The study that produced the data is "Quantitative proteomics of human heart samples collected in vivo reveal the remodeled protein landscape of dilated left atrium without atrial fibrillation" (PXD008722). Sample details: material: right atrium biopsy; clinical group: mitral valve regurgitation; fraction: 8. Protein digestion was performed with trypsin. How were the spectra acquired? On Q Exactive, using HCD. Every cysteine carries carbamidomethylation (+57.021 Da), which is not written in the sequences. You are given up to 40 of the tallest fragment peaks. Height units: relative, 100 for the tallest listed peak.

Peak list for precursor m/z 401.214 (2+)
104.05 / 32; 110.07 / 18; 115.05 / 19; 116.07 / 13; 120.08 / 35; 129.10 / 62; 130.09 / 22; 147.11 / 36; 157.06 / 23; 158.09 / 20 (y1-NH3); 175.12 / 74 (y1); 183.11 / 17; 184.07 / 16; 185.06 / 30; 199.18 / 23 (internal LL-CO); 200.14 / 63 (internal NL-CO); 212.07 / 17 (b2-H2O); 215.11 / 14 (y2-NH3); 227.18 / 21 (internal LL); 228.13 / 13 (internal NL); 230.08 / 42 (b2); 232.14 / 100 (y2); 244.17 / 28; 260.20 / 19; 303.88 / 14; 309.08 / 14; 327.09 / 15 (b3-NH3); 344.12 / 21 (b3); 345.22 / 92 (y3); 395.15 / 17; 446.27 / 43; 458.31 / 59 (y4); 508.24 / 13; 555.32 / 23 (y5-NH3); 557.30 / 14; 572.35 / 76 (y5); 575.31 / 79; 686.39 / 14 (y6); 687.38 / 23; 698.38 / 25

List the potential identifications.
DNNLLGR - 99%

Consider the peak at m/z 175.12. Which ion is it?
You are looking at y1 at m/z 175.12, which corresponds to the last residue (R), charge 1+.

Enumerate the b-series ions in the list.
b2 and b3.

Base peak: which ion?
The identity of the m/z 232.14 peak is y2: the last 2 residues (GR), charge 1+.

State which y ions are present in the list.
y1, y2, y3, y4, y5 and y6.